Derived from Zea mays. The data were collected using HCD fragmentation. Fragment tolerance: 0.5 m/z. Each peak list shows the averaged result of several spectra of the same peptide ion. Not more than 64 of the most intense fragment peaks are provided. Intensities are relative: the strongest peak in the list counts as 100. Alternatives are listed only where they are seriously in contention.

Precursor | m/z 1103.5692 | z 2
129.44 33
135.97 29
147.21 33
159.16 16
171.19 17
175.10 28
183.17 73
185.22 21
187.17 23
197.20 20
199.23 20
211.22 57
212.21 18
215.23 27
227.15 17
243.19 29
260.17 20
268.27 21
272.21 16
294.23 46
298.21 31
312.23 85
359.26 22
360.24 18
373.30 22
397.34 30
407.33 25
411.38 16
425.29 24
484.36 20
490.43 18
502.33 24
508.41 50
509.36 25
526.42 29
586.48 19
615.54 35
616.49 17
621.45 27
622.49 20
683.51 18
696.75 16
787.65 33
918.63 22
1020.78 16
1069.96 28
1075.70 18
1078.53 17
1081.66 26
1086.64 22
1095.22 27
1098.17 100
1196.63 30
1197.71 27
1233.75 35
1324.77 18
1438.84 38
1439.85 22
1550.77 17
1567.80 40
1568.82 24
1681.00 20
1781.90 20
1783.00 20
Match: PITLTIENQDYMGDIEILK
Certainty: 99%
Modifications: none
Chemical formula: C98H160N22O33S
Explained intensity: 55%
Backbone bonds with an ion: 16 of 18
Order not fixed by the main ion series: P1-I2, G13-D14
Labelled peaks: 312.23 b3, 183.17 a2, 211.22 b2, 508.41 b5-18, 294.23 b3-18, 1567.80 y13, 1438.84 y12, 615.54 y5, 787.65 y7, 147.21 y1, 1196.63 y10, 397.34 a4, 526.42 b5, 1197.71 y10 13C, 621.45 b6-18, 1081.66 y9, 407.33 b4-18, 1568.82 y13 13C, 502.33 y4, 425.29 b4, 918.63 y8, 1439.85 y12 13C, 373.30 y3, 260.17 y2, 1781.90 y15, 1681.00 y14, 484.36 y4-18, 1783.00 y15 13C, 1324.77 y11, 616.49 y5 13C, 1550.77 y13-17